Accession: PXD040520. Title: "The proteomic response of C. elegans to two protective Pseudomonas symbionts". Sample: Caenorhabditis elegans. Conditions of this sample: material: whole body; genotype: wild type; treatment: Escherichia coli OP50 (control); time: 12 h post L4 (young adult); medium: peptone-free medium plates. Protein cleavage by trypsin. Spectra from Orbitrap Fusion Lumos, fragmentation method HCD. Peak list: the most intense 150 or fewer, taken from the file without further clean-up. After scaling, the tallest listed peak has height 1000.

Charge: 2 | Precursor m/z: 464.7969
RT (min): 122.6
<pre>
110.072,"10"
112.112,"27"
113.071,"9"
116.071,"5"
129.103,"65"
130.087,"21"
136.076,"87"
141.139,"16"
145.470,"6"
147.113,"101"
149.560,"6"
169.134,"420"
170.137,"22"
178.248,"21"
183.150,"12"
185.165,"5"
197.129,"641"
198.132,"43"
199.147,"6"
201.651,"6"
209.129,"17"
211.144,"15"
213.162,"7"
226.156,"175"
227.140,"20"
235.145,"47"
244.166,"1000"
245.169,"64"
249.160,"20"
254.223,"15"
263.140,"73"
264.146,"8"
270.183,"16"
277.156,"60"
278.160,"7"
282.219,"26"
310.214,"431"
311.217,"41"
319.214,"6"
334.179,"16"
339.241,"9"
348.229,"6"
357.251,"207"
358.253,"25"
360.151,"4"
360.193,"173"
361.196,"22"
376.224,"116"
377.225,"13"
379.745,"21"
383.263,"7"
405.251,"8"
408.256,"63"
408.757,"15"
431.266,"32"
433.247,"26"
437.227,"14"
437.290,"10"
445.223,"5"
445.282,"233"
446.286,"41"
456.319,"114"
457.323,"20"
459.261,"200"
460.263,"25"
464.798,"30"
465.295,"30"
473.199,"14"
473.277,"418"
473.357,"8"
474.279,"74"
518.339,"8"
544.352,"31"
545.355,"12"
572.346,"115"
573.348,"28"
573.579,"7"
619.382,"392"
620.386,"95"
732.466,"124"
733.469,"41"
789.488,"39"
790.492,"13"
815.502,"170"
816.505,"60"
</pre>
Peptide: [+26.0157]-LGLYVLPK (confidence 0.85) or none of these (confidence 0.15)
Mass error: -0.1 ppm
Matched intensity: 85%
Bond coverage: 7 of 7
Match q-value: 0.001
From protein: Adenosylhomocysteinase (ahcy-1, P27604)
Organism: Caenorhabditis elegans
Observed mass: 927.579 Da
Order not shown by the fragments: none
Explained peaks: 244.166 = y2 | 197.129 = b2 | 310.214 = b3 | 169.134 = a2 | 473.277 = b4 | 619.382 = y5 | 445.282 = a4 | 357.251 = y3 | 226.156 = y2-18 | 732.466 = y6 | 376.224 = internal LYV | 572.346 = b5 | 456.319 = y4 | 147.113 = y1 | 620.386 = y5 iso1 | 136.076 = Y immonium | 474.279 = b4 iso1 | 263.140 = internal YV | 129.103 = y1-18 | 245.169 = y2 iso1 | 277.156 = internal LY | 235.145 = internal YV-28 | 198.132 = b2 iso1 | 311.217 = b3 iso1 | 446.286 = a4 iso1 | 733.469 = y6 iso1 | 789.488 = y7 | 544.352 = a5 | 465.295 = parent(2+) iso1 | 464.798 = parent(2+) | 573.348 = b5 iso1 | 112.112 = a1 | 433.247 = internal GLYV | 282.219 = a3 | 358.253 = y3 iso1 | 170.137 = a2 iso1 | 130.087 = y1-17 | 227.140 = y2-17 | 457.323 = y4 iso1 | 249.160 = internal LY-28 | 334.179 = internal GLY | 211.144 = internal LP | 377.225 = internal LYV iso1 | 790.492 = y7 iso1 | 183.150 = internal LP-28 | 545.355 = a5 iso1 | 339.241 = y3-18 | 264.146 = internal YV iso1 | 278.160 = internal LY iso1 | 213.162 = internal VL | 185.165 = internal VL-28